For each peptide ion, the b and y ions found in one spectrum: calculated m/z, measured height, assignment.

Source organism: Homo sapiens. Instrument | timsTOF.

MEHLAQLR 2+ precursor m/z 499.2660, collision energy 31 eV
288.203 18 y2
398.149 91 b3
416.262 36 y3
487.299 57 y4
511.233 18 b4
582.270 25 b5
600.383 100 y5
737.442 37 y6
866.484 34 y7

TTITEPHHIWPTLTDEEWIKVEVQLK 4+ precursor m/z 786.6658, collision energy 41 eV
260.197 58 y2
388.255 81 y3
417.234 99 b4
422.269 88 y7^2
487.324 36 y4
546.277 21 b5
571.850 97 y9^2
616.366 22 y5
657.336 70 b11^2
700.893 50 y11^2
715.435 100 y6
780.389 47 b7
843.530 68 y7
872.439 35 b15^2
917.448 20 b8
956.614 83 y8
964.522 80 y16^2
1001.481 81 b17^2
1030.532 46 b9
1057.562 66 y17^2
1094.521 57 b18^2
1142.693 20 y9
1182.634 92 y19^2
1216.611 10 b10
1271.736 34 y10

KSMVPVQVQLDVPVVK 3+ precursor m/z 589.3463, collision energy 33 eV
442.302 22 y4
446.243 47 b4
541.371 43 y5
543.296 11 b5
642.364 59 b6
656.398 17 y6
769.482 100 y7
770.423 5 b7
869.491 20 b8
897.540 43 y8
996.609 49 y9

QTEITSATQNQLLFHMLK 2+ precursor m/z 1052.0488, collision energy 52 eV
359.156 65 b3
472.240 100 b4
528.296 71 y4
731.357 51 b7
1271.693 10 y10

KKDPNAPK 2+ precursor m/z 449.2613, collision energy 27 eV
257.197 57 b2
315.203 15 y3
372.224 60 b3
526.298 100 y5
583.320 82 b5
641.325 34 y6
654.357 24 b6
751.410 33 b7
769.420 43 y7

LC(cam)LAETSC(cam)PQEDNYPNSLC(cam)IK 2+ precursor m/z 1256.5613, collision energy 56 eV
274.122 77 b2
420.228 100 y3
458.243 39 b4
533.312 62 y4
587.286 74 b5
620.344 60 y5
775.365 50 b7
831.439 96 y7
935.396 11 b8
994.503 33 y8
1289.550 8 b11

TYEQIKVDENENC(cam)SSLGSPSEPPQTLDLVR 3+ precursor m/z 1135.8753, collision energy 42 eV
387.271 100 y3
394.161 42 b3
489.251 14 b8^2
502.298 53 y4
519.801 97 y9^2
522.219 24 b4
584.322 49 y10^2
627.838 41 y11^2
635.304 55 b5
676.364 53 y12^2
716.430 21 y6
719.880 90 y13^2
748.391 43 y14^2
763.398 73 b6
844.489 42 y7
848.449 33 y16^2
855.867 46 b14^2
862.467 58 b7
891.965 40 y17^2
941.541 19 y8
955.925 35 b16^2
977.494 25 b8
1027.952 48 b18^2
1038.594 35 y9
1076.479 42 b19^2
1150.545 46 y21^2
1184.516 50 b21^2
1345.598 46 b24^2
1349.622 37 b11
1351.722 14 y12
1463.665 38 b12
1623.696 42 b13

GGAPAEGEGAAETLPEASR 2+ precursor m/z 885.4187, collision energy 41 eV
354.177 36 b5
462.231 39 y4
483.220 50 b6
540.241 36 b7
559.283 87 y5
669.284 58 b8
672.367 100 y6
726.305 41 b9
773.415 32 y7
797.342 44 b10
868.380 29 b11
902.458 50 y8
973.495 20 y9
997.422 37 b12
1044.532 46 y10
1101.553 56 y11
1211.554 21 b14
1287.618 14 y13

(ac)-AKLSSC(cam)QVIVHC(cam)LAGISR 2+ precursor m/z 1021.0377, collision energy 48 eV
375.235 100 y3
503.294 7 y5
616.378 7 y6
776.408 63 y7
913.467 71 y8
1012.536 21 y9
1265.667 42 b11
1425.698 69 b12

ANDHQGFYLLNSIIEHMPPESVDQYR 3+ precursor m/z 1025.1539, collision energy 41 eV
466.241 66 y3
545.762 28 y9^2
581.268 100 y4
679.812 21 y11^2
992.473 88 b17^2
993.464 94 y8
1090.516 40 y9
1159.553 77 b10
1254.615 59 y21^2
1304.610 62 b23^2

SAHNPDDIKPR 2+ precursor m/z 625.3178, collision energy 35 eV
410.178 100 b4
628.378 46 y5
840.457 69 y7
954.500 35 y8
978.464 37 b9

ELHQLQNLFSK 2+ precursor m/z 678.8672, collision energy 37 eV
380.193 100 b3
508.251 98 b4
621.336 54 b5
736.399 45 y6
749.394 77 b6
849.483 58 y7
863.437 77 b7
977.541 36 y8
1114.600 39 y9

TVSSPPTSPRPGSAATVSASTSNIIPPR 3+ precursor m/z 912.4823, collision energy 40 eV
272.172 21 y2
369.224 100 y3
375.187 16 b4
482.309 20 y4
595.393 22 y5
709.436 31 y6
747.881 23 b16^2
757.373 33 b8
796.468 21 y7
840.931 26 b18^2
876.450 10 b19^2
984.547 17 y9
1033.553 19 y21^2
1142.616 10 y11
1181.130 38 y24^2
1224.646 20 y25^2
1268.162 25 y26^2